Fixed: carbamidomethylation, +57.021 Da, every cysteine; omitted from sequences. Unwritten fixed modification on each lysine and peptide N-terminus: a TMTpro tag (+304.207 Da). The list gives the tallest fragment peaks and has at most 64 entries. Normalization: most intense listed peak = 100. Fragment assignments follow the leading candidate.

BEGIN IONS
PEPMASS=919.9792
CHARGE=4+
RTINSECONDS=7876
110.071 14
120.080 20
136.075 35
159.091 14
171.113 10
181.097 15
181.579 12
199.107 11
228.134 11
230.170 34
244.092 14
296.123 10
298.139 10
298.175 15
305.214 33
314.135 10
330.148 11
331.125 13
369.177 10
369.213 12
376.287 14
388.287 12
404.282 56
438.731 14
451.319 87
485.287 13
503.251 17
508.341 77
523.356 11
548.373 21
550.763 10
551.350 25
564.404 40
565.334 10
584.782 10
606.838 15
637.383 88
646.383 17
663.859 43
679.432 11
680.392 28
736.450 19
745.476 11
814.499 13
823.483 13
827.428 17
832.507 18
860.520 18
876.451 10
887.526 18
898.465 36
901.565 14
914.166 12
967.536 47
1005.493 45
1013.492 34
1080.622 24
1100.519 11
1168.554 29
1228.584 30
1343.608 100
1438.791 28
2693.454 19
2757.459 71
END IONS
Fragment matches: imm F = 120.080, internal IG = 171.113, internal PT-H2O = 181.097, internal PT = 199.107, internal GVA = 228.134, internal QD = 244.092, internal DPT-H2O = 296.123, tag ion = 305.214, internal DPT = 314.135, internal PTM = 330.148, internal DSQ = 331.125, a1 = 376.287, b1 = 404.282, y1 = 451.319, y2 = 508.341, a2 = 523.356, b2 = 551.350, y3 = 637.383, b3 = 680.392, y4 = 736.450, y5 = 823.483, b4 = 827.428, b5 = 898.465, y7 = 967.536, b6 = 1013.492, y8 = 1080.622, b7 = 1100.519, b8 = 1228.584, b9 = 1343.608
Best match: VFEM[+15.9949]ADSQDPTMIGVAVDTVGILGSSVEGK
Match confidence: very strong
Modified residues: oxidation on M4
Formula: C147[13C]14H264N34[15N]4O54S2
Calculated mass: 3675.8873 Da
Share of listed intensity explained: 56%
Bond coverage: 16 of 29
Protein: 26S proteasome non-ATPase regulatory subunit 5 (Psmd5, Q8BJY1)
Organism: Mus musculus
Measured neutral mass: 3675.888 Da

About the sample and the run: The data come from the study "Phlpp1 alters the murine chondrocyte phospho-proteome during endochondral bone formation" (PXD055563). The analysed material came from Mus musculus. The sample: material: chondrocytes; extract: total protein (unenriched); fraction: 04. Cleavage enzyme: trypsin. Spectra from Orbitrap Fusion Lumos.